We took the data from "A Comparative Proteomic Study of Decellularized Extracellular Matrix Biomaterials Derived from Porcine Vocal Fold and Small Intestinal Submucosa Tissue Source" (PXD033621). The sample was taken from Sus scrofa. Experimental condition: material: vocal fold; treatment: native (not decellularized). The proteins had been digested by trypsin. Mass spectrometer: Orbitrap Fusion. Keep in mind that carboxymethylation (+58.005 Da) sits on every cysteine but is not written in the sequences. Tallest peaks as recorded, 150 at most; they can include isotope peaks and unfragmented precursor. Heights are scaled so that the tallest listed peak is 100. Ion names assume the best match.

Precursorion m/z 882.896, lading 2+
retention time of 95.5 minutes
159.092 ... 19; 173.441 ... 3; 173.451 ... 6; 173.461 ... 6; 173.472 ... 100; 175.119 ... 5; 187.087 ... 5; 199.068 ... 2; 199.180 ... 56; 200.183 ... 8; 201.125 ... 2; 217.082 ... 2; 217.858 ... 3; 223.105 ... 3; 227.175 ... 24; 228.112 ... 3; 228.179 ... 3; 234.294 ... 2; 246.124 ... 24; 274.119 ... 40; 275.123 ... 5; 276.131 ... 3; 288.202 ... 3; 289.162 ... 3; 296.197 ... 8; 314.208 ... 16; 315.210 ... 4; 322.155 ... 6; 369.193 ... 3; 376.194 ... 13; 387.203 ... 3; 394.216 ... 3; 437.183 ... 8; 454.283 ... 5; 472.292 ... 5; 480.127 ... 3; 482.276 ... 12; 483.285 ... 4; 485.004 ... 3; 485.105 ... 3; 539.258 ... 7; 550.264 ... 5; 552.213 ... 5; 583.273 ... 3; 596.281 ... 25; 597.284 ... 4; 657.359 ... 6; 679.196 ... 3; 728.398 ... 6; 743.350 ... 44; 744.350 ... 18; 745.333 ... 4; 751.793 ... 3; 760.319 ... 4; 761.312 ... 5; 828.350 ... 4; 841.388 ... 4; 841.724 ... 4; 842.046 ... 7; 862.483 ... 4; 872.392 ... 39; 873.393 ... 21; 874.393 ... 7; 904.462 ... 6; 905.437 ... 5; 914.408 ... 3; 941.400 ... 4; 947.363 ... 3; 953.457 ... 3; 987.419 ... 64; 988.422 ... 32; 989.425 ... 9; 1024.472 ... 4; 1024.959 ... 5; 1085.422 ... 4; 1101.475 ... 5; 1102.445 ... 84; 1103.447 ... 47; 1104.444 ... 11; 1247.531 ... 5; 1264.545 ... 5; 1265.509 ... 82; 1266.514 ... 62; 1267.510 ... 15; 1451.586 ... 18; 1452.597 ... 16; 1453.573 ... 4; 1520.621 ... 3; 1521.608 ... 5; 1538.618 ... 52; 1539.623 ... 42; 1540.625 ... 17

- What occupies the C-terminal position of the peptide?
  R (arginine).

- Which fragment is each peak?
  y1 +R = 175.119 | y2 +N = 289.162 | y3 +S = 376.194 | y4 +Y = 539.258 | y5 +G = 596.281 | y6 +F = 743.350 | y7 +E = 872.392 | y8 +N[+0.9840] = 987.419 | y9 +D = 1102.445 | y10 +Y = 1265.509 | y11 +W = 1451.586 | y12 +S = 1538.618 | b2 +LI = 227.175 | b3 +S = 314.208 | y9-NH3 = 1085.422 | y12-H2O = 1520.621 | b3-H2O = 296.197 | b4-H2O = 482.276 | a2 = 199.180 | int(IS) = 201.125 | int(SW-CO) = 246.124 | int(SW) = 274.119 | int(ISW-H2O) = 369.193 | int(ISW) = 387.203 | int(SWY) = 437.183 | int(ISWY) = 550.264 | int(SWYD) = 552.213 | Imm-W = 159.092 | a2 isotope = 200.183 | b2 isotope = 228.179 | int(SW) isotope = 275.123 | b3 isotope = 315.210 | y5 isotope = 597.284 | y6 isotope = 744.350 | y7 isotope = 873.393 | y7 2nd isotope = 874.393 | y8 isotope = 988.422 | y8 2nd isotope = 989.425 | y9 isotope = 1103.447 | y9 2nd isotope = 1104.444 | y10 isotope = 1266.514 | y10 2nd isotope = 1267.510 | y11 isotope = 1452.597 | y12 isotope = 1539.623 | y12 2nd isotope = 1540.625

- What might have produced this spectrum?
  LISWYDN[+0.9840]EFGYSNR, 99%